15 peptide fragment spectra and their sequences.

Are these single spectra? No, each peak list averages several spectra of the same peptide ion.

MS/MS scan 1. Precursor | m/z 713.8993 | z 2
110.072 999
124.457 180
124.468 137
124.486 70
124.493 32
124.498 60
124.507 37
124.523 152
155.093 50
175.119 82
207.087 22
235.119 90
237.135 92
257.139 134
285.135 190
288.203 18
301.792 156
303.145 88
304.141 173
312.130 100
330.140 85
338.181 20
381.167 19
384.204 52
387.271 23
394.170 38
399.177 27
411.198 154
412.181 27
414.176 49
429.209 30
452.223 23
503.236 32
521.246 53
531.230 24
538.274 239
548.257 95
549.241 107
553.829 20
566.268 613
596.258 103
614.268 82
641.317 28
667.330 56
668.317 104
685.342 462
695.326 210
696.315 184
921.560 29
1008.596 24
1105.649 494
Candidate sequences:
#1 PSHPSGHQLVVIR | 99%
What each peak is: {"110.072": "imm(H)", "175.119": "y1", "288.203": "y2", "304.141": "b3-18", "387.271": "y3", "921.560": "y8", "1008.596": "y9", "1105.649": "y10"}

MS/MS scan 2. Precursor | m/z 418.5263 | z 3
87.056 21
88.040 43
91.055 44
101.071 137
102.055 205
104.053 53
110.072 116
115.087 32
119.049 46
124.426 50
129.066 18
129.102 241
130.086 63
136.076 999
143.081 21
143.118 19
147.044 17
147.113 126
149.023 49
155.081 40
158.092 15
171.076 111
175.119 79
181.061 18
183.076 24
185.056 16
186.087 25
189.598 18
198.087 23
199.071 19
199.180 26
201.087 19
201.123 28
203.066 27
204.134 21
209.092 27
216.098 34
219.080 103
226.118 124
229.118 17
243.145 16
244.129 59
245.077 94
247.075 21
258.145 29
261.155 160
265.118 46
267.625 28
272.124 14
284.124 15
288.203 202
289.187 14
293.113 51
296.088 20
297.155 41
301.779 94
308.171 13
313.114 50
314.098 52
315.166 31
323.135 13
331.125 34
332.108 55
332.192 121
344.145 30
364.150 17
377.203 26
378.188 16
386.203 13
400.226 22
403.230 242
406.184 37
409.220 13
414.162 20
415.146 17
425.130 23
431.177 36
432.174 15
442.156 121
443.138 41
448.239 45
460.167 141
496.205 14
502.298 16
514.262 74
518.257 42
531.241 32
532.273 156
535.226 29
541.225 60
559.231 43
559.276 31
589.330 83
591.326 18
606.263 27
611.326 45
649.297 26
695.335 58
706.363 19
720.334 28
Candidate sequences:
#1 QSDEVYEAANK | 99%
What each peak is: {"87.056": "imm(N)", "88.040": "imm(D)", "101.071": "a1", "102.055": "imm(E)", "115.087": "internal AA-28", "129.102": "y1-18", "130.086": "y1-17", "136.076": "imm(Y)", "143.081": "internal AA", "147.113": "y1", "158.092": "internal AN-28", "183.076": "internal EA-18", "185.056": "internal SD-18", "186.087": "internal AN", "198.087": "b2-18", "199.071": "b2-17", "201.087": "internal EA", "201.123": "internal EV-28", "203.066": "internal SD", "216.098": "b2", "229.118": "internal EV", "243.145": "y2-18", "244.129": "y2-17", "245.077": "internal DE", "261.155": "y2", "265.118": "internal YE-28", "272.124": "internal EAA", "293.113": "internal YE", "313.114": "b3-18", "314.098": "b3-17", "315.166": "y3-17", "331.125": "b3", "332.108": "internal SDE", "332.192": "y3", "344.145": "internal DEV", "364.150": "internal YEA", "386.203": "y4-17", "403.230": "y4", "431.177": "internal SDEV", "432.174": "a4", "442.156": "b4-18", "443.138": "b4-17", "460.167": "b4", "514.262": "y5-18", "531.241": "a5", "532.273": "y5", "541.225": "b5-18", "559.231": "b5", "695.335": "y6"}

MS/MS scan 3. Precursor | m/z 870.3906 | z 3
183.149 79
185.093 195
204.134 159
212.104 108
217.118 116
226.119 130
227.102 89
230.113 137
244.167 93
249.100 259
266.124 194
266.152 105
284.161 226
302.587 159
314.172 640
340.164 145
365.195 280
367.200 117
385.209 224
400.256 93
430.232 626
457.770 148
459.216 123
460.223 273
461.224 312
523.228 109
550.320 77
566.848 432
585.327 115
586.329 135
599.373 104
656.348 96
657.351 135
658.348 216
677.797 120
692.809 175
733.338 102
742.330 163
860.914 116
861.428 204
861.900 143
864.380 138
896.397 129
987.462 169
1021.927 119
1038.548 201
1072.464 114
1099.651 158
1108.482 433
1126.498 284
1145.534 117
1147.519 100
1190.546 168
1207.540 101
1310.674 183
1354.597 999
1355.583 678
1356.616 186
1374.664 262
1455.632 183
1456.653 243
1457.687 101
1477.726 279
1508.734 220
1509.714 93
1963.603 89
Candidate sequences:
#1 QTGAPLGMQHEHDVPDYTSDPEGK | 90%
What each peak is: {"204.134": "y2", "212.104": "b2-18", "226.119": "internal GAP", "230.113": "b2", "340.164": "b4-18", "430.232": "y4", "692.809": "b13-18^2", "733.338": "y7", "742.330": "b14-18^2", "864.380": "prec-18^3", "896.397": "y8", "1108.482": "y10", "1126.498": "y20^2", "1190.546": "y22^2", "1207.540": "y11"}

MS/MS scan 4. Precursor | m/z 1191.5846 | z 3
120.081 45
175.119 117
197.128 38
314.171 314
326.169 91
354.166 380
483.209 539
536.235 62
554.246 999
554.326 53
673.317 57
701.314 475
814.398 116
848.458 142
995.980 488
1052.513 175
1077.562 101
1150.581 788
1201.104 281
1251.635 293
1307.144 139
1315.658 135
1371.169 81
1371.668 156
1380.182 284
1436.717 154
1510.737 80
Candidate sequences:
#1 Q(-17.03)ELEAFIEQTTPVLPASEEERDTQPTLSFQR | 90%
What each peak is: {"120.081": "imm(F)", "175.119": "y1", "197.128": "internal PV", "314.171": "internal LEA", "326.169": "a3", "354.166": "b3", "483.209": "b4", "536.235": "b5-18", "554.246": "b5", "673.317": "a6", "701.314": "b6", "814.398": "b7", "848.458": "y7", "995.980": "y17^2", "1052.513": "y18^2", "1077.562": "y9", "1150.581": "y20^2", "1201.104": "y21^2", "1251.635": "y22^2", "1307.144": "y23-17^2", "1315.658": "y23^2", "1371.169": "y24-18^2", "1371.668": "y24-17^2", "1380.182": "y24^2", "1436.717": "y25^2"}

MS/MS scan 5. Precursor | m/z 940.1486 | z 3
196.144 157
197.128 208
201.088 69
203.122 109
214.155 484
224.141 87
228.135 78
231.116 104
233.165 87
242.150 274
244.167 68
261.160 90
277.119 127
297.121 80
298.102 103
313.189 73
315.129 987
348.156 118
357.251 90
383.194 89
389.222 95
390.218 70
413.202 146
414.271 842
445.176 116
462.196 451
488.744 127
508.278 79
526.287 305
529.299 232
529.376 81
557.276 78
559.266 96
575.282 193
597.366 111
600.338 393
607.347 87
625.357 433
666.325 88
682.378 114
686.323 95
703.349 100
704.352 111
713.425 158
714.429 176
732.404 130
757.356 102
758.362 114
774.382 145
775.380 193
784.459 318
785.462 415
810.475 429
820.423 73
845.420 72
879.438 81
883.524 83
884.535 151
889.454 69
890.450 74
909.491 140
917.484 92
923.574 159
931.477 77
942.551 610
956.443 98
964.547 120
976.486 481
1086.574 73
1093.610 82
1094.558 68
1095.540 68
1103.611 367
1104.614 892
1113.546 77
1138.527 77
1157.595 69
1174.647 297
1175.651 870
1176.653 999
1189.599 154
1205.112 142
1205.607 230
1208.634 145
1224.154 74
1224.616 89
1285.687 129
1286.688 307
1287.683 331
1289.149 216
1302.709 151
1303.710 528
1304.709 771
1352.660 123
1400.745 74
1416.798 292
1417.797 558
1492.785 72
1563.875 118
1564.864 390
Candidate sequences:
#1 QIPAPAALFGYSHLYGGVPGGQAEYVR | 90%
What each peak is: {"214.155": "a2", "224.141": "b2-18", "242.150": "b2", "383.194": "y6^2", "488.744": "y9^2", "845.420": "y16^2", "879.438": "y8", "976.486": "y9", "1189.599": "y12", "1205.112": "y23^2", "1205.607": "y23^2 M+1", "1289.149": "y25^2", "1352.660": "y13"}

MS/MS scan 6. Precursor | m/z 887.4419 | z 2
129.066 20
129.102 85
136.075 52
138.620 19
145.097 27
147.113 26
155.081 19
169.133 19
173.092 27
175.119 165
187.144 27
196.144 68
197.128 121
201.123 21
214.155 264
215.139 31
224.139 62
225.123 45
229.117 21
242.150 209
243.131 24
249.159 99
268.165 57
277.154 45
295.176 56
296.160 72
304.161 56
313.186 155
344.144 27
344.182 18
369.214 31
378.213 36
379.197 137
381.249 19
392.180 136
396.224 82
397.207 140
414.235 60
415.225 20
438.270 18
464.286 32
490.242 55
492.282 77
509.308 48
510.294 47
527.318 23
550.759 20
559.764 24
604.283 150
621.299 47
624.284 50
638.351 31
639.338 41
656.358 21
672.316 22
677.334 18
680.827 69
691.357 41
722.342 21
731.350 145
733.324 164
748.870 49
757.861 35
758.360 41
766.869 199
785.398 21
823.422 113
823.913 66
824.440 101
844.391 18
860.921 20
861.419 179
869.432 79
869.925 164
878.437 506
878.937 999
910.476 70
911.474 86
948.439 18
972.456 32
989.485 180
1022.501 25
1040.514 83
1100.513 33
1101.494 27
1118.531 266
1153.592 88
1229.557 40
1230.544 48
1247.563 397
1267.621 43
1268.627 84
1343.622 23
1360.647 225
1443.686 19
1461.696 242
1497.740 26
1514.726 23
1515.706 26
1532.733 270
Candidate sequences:
#1 QLATLEEQKENWER | 99%
What each peak is: {"145.097": "internal AT-28", "155.081": "internal AT-18", "173.092": "internal AT", "175.119": "y1", "187.144": "internal TL-28", "197.128": "internal TL-18", "214.155": "a2", "215.139": "internal TL", "224.139": "b2-18", "225.123": "b2-17", "242.150": "b2", "243.131": "internal LE", "295.176": "b3-18", "296.160": "b3-17", "304.161": "y2", "313.186": "b3", "344.182": "internal TLE", "396.224": "b4-18", "397.207": "b4-17", "414.235": "b4", "415.225": "internal ATLE", "490.242": "y3", "509.308": "b5-18", "510.294": "b5-17", "527.318": "b5", "550.759": "y8-18^2", "559.764": "y8^2", "604.283": "y4", "624.284": "y9^2", "638.351": "b6-18", "639.338": "b6-17", "656.358": "b6", "672.316": "y10-17^2", "680.827": "y10^2", "722.342": "y11-18^2", "731.350": "y11^2", "733.324": "y5", "757.861": "y12-18^2", "758.360": "y12-17^2", "766.869": "y12^2", "785.398": "b7", "844.391": "y6-17", "861.419": "y6", "878.437": "prec-18^2", "878.937": "prec-18^2 M+1", "972.456": "y7-17", "989.485": "y7", "1100.513": "y8-18", "1101.494": "y8-17", "1118.531": "y8", "1229.557": "y9-18", "1230.544": "y9-17", "1247.563": "y9", "1267.621": "b11-17", "1343.622": "y10-17", "1360.647": "y10", "1443.686": "y11-18", "1461.696": "y11", "1514.726": "y12-18", "1515.706": "y12-17", "1532.733": "y12"}

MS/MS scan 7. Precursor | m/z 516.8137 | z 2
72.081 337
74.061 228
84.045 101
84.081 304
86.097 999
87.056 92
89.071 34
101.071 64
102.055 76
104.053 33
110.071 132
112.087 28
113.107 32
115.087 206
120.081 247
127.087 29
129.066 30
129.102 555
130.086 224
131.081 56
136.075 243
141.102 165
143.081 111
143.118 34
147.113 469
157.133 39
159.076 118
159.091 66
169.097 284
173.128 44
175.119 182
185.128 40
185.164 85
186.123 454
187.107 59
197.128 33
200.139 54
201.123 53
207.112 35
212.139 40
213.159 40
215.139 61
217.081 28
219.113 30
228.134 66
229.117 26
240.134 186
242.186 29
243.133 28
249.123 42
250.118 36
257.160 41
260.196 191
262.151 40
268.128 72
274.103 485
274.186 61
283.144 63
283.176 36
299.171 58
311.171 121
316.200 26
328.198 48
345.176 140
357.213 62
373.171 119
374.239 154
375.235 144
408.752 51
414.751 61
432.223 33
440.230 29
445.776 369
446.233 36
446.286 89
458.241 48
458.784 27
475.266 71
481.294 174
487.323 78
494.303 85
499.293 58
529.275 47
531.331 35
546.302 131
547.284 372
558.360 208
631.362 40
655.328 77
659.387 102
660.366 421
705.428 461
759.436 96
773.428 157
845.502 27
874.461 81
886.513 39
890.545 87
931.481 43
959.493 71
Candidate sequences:
#1 QAKFNALLK | 85%
#2 QAKFANLLK | 5%
What each peak is under the best match: {"84.045": "imm(Q-17)", "84.081": "imm(K-17)", "86.097": "imm(L/I)", "87.056": "imm(N)", "101.071": "a1", "120.081": "imm(F)", "129.102": "y1-18", "130.086": "y1-17", "147.113": "y1", "242.186": "y2-18", "260.196": "y2", "299.171": "internal NAL", "311.171": "b3-17", "328.198": "b3", "408.752": "y7-17^2", "446.233": "internal FNAL", "458.241": "b4-17", "475.266": "b4", "558.360": "y5", "705.428": "y6", "773.428": "b7", "886.513": "b8"}

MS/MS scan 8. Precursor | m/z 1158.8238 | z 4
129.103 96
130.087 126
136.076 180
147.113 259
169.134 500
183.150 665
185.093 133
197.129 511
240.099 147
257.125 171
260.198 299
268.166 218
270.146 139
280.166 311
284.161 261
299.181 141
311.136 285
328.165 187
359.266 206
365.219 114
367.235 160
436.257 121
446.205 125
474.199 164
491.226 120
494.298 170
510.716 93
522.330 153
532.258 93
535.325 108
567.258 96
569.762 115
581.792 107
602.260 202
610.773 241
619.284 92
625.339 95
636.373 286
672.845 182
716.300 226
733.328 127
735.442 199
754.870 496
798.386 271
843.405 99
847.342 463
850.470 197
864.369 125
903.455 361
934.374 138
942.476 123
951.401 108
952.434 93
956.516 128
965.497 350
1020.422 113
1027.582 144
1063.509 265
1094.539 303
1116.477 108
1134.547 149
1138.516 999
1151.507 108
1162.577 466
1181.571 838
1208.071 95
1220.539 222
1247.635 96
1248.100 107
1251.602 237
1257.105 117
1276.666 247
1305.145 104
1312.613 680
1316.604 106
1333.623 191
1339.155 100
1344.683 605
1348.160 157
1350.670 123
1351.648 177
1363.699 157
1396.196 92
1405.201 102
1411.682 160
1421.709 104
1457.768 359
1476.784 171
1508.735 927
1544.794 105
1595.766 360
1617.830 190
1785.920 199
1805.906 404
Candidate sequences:
#1 QQAYQNMSSLSLPITEQ(+0.98)IHDEVISLPISPVMSEDDVNYVIK | 85%
#2 QQAYQN(+0.98)MSSLSLPITEQIHDEVISLPISPVMSEDDVNYVIK | 10%
What each peak is under the best match: {"129.103": "y1-18", "130.087": "y1-17", "136.076": "imm(Y)", "147.113": "y1", "169.134": "internal PV-28", "185.093": "internal SP", "197.129": "internal PV", "240.099": "b2-17", "257.125": "b2", "260.198": "y2", "284.161": "internal SPV", "311.136": "b3-17", "328.165": "b3", "359.266": "y3", "474.199": "b4-17", "491.226": "b4", "494.298": "internal PISPV", "522.330": "y4", "602.260": "b5-17", "619.284": "b5", "625.339": "internal PISPVM", "636.373": "y5", "716.300": "b6-17", "733.328": "b6", "735.442": "y6", "754.870": "y13^2", "798.386": "y14^2", "847.342": "b7-17", "850.470": "y7", "864.369": "b7", "903.455": "y16^2", "934.374": "b8-17", "951.401": "b8", "965.497": "y8", "1020.422": "b9-18", "1094.539": "y9", "1134.547": "b20-18^2", "1151.507": "b10", "1181.571": "y10", "1208.071": "b21^2", "1220.539": "b11-18", "1305.145": "b23-18^2", "1312.613": "y11", "1333.623": "b12-18", "1405.201": "b25-18^2", "1411.682": "y12", "1508.735": "y13", "1595.766": "y14", "1805.906": "y16"}

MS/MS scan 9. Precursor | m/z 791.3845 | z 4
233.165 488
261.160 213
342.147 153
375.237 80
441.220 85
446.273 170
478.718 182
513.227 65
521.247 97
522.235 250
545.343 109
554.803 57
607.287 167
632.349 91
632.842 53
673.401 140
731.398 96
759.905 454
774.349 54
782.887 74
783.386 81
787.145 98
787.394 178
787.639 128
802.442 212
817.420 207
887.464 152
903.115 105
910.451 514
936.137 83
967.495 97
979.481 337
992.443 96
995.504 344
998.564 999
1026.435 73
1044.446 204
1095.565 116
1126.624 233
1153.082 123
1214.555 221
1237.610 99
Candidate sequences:
#1 Q(-17.03)VM(+15.99)VYTHDSIGLGEDGPTHQPVEQVASLR | 98%
What each peak is: {"375.237": "y3", "446.273": "y4", "545.343": "y5", "632.349": "y11^2", "632.842": "y11^2 M+1", "673.401": "y6", "731.398": "y13^2", "759.905": "y14^2", "802.442": "y7", "817.420": "y15^2", "910.451": "y17^2", "995.504": "y19^2", "998.564": "y9", "1095.565": "y21^2", "1126.624": "y10", "1153.082": "y22^2"}

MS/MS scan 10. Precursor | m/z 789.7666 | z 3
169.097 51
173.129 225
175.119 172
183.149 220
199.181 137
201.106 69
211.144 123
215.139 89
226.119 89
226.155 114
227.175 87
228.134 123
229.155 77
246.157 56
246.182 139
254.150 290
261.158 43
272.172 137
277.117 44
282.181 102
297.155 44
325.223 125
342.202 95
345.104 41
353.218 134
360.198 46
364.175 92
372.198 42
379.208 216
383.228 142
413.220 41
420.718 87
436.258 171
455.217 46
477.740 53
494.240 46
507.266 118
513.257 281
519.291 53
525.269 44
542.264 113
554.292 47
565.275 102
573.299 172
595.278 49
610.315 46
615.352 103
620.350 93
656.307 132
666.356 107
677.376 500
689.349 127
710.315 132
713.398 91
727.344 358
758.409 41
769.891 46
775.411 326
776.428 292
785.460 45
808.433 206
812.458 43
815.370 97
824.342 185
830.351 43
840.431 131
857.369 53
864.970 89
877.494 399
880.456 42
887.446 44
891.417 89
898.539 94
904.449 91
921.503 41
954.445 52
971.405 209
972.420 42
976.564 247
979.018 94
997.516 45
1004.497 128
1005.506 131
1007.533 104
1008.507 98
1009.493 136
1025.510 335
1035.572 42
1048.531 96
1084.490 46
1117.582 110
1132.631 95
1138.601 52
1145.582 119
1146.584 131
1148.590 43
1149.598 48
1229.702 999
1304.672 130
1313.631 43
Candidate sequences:
#1 PIAMENAINAIPGVVTVGLFANR | 99%
What each peak is: {"175.119": "y1", "183.149": "a2", "211.144": "b2", "228.134": "internal IN", "254.150": "internal PGV", "261.158": "internal LF", "282.181": "b3", "353.218": "internal PGVV", "360.198": "y3", "413.220": "b4", "507.266": "y4", "542.264": "b5", "615.352": "y12^2", "620.350": "y5", "656.307": "b6", "677.376": "y6", "710.315": "b7-17", "727.344": "b7", "776.428": "y7", "812.458": "y16-17^2", "840.431": "b8", "877.494": "y8", "976.564": "y9", "997.516": "a10", "1025.510": "b10", "1132.631": "y11", "1138.601": "b11", "1229.702": "y12"}

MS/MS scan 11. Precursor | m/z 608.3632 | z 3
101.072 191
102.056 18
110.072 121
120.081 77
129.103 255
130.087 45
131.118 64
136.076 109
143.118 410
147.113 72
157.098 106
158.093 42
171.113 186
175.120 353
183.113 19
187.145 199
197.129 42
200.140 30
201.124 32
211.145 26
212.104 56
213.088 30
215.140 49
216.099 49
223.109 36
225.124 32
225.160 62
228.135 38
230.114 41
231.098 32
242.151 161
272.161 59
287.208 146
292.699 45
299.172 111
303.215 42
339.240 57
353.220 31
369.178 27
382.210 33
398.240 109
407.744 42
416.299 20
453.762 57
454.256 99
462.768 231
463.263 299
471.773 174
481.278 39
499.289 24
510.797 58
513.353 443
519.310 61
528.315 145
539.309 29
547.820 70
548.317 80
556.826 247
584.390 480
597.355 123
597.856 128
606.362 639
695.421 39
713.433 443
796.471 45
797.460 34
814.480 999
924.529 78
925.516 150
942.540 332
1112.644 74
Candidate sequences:
#1 QLEKIVGLQTEAPLKR | 99%
What each peak is: {"101.072": "a1", "102.056": "imm(E)", "129.103": "internal VG-28", "143.118": "internal GL-28", "157.098": "internal VG", "158.093": "y1-17", "171.113": "internal GL", "175.120": "y1", "200.140": "y3-17^2", "211.145": "internal PL", "212.104": "internal QT-18", "213.088": "internal TE-18", "225.124": "b2-17", "230.114": "internal QT", "231.098": "internal TE", "242.151": "b2", "292.699": "y5^2", "299.172": "internal GLQ", "303.215": "y2", "339.240": "internal PLK", "398.240": "internal VGLQ", "407.744": "y7^2", "416.299": "y3", "462.768": "y8-18^2", "463.263": "y8-17^2", "471.773": "y8^2", "481.278": "b4-18", "499.289": "b4", "513.353": "y4", "519.310": "y9-18^2", "528.315": "y9^2", "547.820": "y10-18^2", "548.317": "y10-17^2", "556.826": "y10^2", "584.390": "y5", "597.355": "y11-18^2", "597.856": "y11-18^2 M+1", "606.362": "y11^2", "695.421": "y6-18", "713.433": "y6", "796.471": "y7-18", "797.460": "y7-17", "814.480": "y7", "924.529": "y8-18", "925.516": "y8-17", "942.540": "y8", "1112.644": "y10"}

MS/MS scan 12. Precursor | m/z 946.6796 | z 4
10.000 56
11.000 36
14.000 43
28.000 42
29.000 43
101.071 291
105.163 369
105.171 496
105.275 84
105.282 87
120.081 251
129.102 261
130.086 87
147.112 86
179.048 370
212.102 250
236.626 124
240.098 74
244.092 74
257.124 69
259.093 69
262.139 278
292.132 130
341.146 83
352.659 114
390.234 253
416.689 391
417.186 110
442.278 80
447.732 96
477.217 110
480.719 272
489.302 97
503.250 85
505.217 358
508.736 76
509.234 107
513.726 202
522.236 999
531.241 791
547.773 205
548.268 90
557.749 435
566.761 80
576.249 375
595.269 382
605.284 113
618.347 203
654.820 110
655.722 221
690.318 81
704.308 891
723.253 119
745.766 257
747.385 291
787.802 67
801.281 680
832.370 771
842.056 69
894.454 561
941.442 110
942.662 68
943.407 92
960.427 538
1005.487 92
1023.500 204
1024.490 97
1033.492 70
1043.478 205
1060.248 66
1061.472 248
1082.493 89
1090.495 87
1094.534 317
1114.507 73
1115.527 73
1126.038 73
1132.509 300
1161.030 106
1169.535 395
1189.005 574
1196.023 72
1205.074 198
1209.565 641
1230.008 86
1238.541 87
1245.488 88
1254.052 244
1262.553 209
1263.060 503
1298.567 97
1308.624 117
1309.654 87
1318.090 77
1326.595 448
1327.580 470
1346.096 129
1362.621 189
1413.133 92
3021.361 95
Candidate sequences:
#1 Q(-17.03)QQHAQQQTAGADASANNAKDDDVVDAEFEEVKDK | 99%
What each peak is: {"101.071": "imm(Q)", "120.081": "imm(F)", "129.102": "y1-18", "130.086": "y1-17", "147.112": "y1", "212.102": "a2", "240.098": "b2", "244.092": "internal GAD", "257.124": "internal QQ", "259.093": "internal EE", "262.139": "y2", "352.659": "b6^2", "390.234": "y3", "416.689": "b7^2", "417.186": "b7^2 M+1", "447.732": "y7^2", "477.217": "a4", "480.719": "b8^2", "489.302": "y4", "503.250": "y8-18^2", "505.217": "b4", "522.236": "b9-18^2", "531.241": "b9^2", "547.773": "y9^2", "548.268": "y9^2 M+1", "557.749": "b10-18^2", "566.761": "b10^2", "576.249": "b5", "595.269": "b11^2", "605.284": "y10^2", "618.347": "y5", "654.820": "y11^2", "704.308": "b6", "747.385": "y6", "832.370": "b7", "842.056": "y23^3", "894.454": "y7", "943.407": "b8-17", "960.427": "b8", "1005.487": "y8-18", "1023.500": "y8", "1024.490": "y18-18^2", "1033.492": "y18^2", "1043.478": "b9-18", "1061.472": "b9", "1090.495": "y19^2", "1094.534": "y9", "1114.507": "b10-18", "1115.527": "b10-18 M+1", "1132.509": "b10", "1161.030": "y21-17^2", "1169.535": "y21^2", "1189.005": "b23^2", "1209.565": "y10", "1230.008": "b24-17^2", "1238.541": "b24^2", "1254.052": "y23-17^2", "1262.553": "y23^2", "1263.060": "y23^2 M+1", "1308.624": "y11", "1318.090": "y25-17^2", "1326.595": "y25^2"}

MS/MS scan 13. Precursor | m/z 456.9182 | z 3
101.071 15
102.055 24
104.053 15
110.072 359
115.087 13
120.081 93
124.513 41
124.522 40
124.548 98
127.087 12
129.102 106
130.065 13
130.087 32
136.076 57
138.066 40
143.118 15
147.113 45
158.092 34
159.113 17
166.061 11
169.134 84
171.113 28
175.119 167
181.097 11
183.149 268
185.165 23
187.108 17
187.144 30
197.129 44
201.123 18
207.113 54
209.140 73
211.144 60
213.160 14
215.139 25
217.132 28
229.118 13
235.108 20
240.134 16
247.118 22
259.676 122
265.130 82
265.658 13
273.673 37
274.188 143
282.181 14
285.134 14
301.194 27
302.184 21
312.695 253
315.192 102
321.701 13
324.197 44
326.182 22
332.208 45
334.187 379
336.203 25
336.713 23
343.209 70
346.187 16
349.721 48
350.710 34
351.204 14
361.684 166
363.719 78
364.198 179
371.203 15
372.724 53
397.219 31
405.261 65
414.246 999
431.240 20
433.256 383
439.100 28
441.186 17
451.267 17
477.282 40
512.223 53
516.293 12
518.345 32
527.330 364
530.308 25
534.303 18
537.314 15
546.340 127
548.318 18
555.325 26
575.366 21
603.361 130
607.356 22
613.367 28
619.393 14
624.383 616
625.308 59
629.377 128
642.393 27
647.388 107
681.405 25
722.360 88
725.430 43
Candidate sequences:
#1 PVHVLTPIAS(+79.97)VR | 99%
What each peak is: {"110.072": "imm(H)", "158.092": "y1-17", "169.134": "a2", "175.119": "y1", "183.149": "internal PI-28", "185.165": "internal VL-28", "187.144": "internal LT-28", "197.129": "b2", "211.144": "internal PI", "213.160": "internal VL", "215.139": "internal LT", "217.132": "b4^2", "273.673": "b5^2", "274.188": "y2", "282.181": "internal PIA", "312.695": "y6-98^2", "315.192": "b6-18^2", "324.197": "b6^2", "334.187": "b3", "336.203": "internal VHV", "343.209": "y3-98", "361.684": "y6^2", "363.719": "b7-18^2", "372.724": "b7^2", "405.261": "a4", "414.246": "y4-98", "433.256": "b4", "441.186": "y3", "451.267": "internal HVLT", "512.223": "y4", "518.345": "a5", "527.330": "y5-98", "546.340": "b5", "619.393": "a6", "624.383": "y6-98", "625.308": "y5", "629.377": "b6-18", "647.388": "b6", "722.360": "y6", "725.430": "y7-98"}

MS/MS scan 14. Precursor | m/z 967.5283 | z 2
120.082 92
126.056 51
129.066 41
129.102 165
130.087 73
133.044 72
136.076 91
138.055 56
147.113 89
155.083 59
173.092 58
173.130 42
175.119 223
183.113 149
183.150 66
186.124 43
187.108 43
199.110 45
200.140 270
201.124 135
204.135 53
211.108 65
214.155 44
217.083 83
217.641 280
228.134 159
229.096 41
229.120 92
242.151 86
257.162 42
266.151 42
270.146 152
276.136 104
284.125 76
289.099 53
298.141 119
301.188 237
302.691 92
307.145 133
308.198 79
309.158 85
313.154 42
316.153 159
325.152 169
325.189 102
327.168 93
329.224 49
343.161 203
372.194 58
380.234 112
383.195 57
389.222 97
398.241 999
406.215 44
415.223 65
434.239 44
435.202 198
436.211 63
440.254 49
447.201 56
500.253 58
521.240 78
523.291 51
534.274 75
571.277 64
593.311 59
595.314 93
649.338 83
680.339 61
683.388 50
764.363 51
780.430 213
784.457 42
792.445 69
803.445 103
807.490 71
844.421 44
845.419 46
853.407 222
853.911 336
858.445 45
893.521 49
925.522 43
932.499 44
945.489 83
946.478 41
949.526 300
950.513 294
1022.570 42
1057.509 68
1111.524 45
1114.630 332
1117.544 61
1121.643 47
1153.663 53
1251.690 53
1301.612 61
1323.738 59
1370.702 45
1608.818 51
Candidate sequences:
#1 PTQLTAAHPTLPIPSYAR | 90%
What each peak is: {"136.076": "imm(Y)", "175.119": "y1", "199.110": "b2", "309.158": "b3-18", "327.168": "b3", "440.254": "b4", "523.291": "b5-18", "593.311": "y5", "595.314": "b6-17", "803.445": "y7", "1114.630": "y10", "1251.690": "y11", "1323.738": "b13-18"}

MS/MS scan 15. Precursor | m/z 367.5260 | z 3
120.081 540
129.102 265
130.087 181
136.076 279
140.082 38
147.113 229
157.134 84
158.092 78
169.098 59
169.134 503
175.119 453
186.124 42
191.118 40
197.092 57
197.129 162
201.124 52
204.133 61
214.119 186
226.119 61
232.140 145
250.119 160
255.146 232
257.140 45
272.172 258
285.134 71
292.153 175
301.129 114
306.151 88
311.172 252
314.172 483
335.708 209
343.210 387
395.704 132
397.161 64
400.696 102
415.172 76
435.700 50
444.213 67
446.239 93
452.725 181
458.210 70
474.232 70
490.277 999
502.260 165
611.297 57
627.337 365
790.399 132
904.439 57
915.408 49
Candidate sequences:
#1 PVNYHFAPR | 99%
What each peak is: {"120.081": "imm(F)", "136.076": "imm(Y)", "158.092": "y1-17", "169.098": "internal AP", "169.134": "a2", "175.119": "y1", "186.124": "internal VN-28", "197.129": "b2", "214.119": "internal VN", "255.146": "y2-17", "257.140": "internal HF-28", "272.172": "y2", "285.134": "internal HF", "301.129": "internal YH", "306.151": "b5^2", "311.172": "b3", "314.172": "y5^2", "343.210": "y3", "395.704": "y6^2", "415.172": "internal NYH", "444.213": "y7-17^2", "446.239": "a4", "452.725": "y7^2", "474.232": "b4", "490.277": "y4", "502.260": "y8^2", "611.297": "b5", "627.337": "y5", "790.399": "y6", "904.439": "y7"}

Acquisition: Biological source: Escherichia coli. Fragmentation used: HCD.